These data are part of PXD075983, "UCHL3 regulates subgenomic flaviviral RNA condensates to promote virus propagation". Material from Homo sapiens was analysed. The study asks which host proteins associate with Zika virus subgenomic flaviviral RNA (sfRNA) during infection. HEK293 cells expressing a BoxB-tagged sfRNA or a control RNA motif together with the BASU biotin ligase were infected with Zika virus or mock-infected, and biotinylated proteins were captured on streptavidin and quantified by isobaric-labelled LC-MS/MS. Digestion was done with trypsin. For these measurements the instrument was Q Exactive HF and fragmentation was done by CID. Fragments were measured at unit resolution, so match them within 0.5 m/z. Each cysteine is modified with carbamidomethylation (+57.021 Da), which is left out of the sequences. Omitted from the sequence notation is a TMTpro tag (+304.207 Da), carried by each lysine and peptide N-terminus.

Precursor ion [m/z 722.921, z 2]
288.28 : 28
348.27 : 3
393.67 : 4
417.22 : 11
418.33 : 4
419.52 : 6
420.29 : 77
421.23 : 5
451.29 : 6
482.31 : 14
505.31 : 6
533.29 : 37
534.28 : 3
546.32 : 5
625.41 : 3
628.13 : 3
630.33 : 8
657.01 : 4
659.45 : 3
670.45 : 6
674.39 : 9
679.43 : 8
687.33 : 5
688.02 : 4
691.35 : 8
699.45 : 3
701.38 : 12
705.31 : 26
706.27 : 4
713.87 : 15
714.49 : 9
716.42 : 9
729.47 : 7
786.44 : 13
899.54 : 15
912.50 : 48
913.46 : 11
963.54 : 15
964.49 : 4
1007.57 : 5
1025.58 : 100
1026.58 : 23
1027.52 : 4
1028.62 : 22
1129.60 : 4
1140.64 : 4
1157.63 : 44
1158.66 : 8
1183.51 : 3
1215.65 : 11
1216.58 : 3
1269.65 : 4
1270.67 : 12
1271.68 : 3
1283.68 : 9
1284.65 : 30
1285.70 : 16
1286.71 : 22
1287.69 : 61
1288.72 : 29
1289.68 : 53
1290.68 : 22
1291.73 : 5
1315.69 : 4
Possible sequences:
* DLPVGLEELR [99%]
Modifications: only the fixed ones
Elemental formula: C58[13C]7H110N14[15N]2O20
Theoretical neutral mass: 1443.8258 Da
Bond coverage: 9 of 9
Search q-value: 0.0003
Precursor neutral mass: 1443.827 Da
Matched peaks:
- y2, 288.28
- y3, 417.22
- y3 iso1, 418.33
- b1, 420.29
- b1 iso1, 421.23
- a2, 505.31
- b2, 533.29
- b2 iso1, 534.28
- y4, 546.32
- b3, 630.33
- y5, 659.45
- y6-NH3, 699.45
- a4, 701.38
- precursor-H2O++, 713.87
- y6, 716.42
- b4, 729.47
- b5, 786.44
- b6, 899.54
- y8, 912.50
- y8 iso1, 913.46
- y9-H2O, 1007.57
- y9, 1025.58
- y9 iso1, 1026.58
- b7, 1028.62
- a8, 1129.60
- b8-NH3, 1140.64
- b8, 1157.63
- b8 iso1, 1158.66
- b9, 1270.67
- b9 iso1, 1271.68